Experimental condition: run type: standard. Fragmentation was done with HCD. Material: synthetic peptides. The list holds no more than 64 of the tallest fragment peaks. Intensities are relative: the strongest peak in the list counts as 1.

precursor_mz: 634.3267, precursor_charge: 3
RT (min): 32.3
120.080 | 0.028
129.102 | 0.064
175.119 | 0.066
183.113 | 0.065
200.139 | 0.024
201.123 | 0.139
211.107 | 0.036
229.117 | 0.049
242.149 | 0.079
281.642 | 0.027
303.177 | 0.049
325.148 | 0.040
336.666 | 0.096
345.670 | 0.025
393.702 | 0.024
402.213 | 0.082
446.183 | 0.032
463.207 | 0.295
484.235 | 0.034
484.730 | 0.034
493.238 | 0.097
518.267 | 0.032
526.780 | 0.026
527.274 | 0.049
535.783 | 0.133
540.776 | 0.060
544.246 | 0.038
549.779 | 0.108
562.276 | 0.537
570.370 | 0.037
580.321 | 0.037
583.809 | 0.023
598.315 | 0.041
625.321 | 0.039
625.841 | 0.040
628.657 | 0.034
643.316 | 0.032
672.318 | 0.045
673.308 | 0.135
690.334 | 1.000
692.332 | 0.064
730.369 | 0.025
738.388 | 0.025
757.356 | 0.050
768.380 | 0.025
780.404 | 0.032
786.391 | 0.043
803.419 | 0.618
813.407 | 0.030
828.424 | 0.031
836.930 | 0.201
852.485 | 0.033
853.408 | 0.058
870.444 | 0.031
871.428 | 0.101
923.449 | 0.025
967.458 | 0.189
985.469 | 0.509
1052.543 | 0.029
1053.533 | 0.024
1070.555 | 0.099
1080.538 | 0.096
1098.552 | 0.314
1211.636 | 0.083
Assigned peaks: 175.119: y1 | 303.177: y2 | 463.207: y3 | 562.276: y4 | 281.642: y4^2 | 690.334: y5 | 345.670: y5^2 | 803.419: y6 | 402.213: y6^2 | 730.369: y12^2 | 836.930: y14^2 | 229.117: b2 | 871.428: b8 | 985.469: b9 | 493.238: b9^2 | 1098.552: b10 | 549.779: b10^2 | 1211.636: b11 | 446.183: y3-17 | 673.308: y5-17 | 786.391: y6-17 | 393.702: y6-17^2 | 643.316: y11-18^2 | 828.424: y14-17^2 | 211.107: b2-18 | 325.148: b3-18 | 580.321: b5-18 | 738.388: b7-18 | 853.408: b8-18 | 967.458: b9-18 | 484.235: b9-18^2 | 1080.538: b10-18 | 540.776: b10-18^2 | 201.123: a2 | 1070.555: a10 | 242.149: int(LQ)
Proposed peptide: EVNVRGTDNILQVC(cam)QR - 99%
Mods: carbamidomethylation on C14
Monoisotopic mass: 1899.9585 Da
Neutral mass: 1899.958 Da
Stretches of unproven order: E1-V2, N3-V4, R5-D8